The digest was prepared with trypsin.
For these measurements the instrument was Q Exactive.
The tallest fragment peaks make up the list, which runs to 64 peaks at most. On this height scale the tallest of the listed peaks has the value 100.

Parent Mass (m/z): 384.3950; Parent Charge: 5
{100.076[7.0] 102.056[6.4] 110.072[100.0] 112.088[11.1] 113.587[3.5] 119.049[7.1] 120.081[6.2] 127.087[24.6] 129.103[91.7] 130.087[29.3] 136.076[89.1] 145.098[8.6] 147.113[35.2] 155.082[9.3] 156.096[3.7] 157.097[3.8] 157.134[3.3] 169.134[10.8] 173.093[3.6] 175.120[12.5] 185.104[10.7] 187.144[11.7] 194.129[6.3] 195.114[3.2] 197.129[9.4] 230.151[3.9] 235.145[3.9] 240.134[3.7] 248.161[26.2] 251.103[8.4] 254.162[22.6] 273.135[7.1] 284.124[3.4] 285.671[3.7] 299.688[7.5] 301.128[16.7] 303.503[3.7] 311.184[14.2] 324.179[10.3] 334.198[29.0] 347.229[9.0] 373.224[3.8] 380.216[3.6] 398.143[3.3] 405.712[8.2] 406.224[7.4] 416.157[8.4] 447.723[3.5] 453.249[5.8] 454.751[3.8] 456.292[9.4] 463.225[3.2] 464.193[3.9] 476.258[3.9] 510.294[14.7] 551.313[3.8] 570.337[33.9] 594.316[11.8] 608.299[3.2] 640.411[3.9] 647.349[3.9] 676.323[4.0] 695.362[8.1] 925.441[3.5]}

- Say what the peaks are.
  y1 = 147.113; y2 = 248.161; y3 = 347.229; y4 = 510.294; y5 = 647.349; y5^2 = 324.179; y6^2 = 405.712; y7 = 925.441; y7^2 = 463.225; b2 = 155.082; b3 = 311.184; b3^2 = 156.096; b9^2 = 447.723; y1-H2O = 129.103; y1-NH3 = 130.087; y2-H2O = 230.151; a2 = 127.087; int GV = 157.097; int PR = 254.162; int YH-CO = 273.135; int PGE = 284.124; int YH = 301.128; int DYH = 416.157; int YHY = 464.193; Imm-E = 102.056; Imm-H = 110.072; Imm-R-NH3 = 112.088; Imm-Y = 136.076

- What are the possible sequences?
  * GPRPGEKDGVDYHYVTK, 99%

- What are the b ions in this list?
  b2, b3 and b9.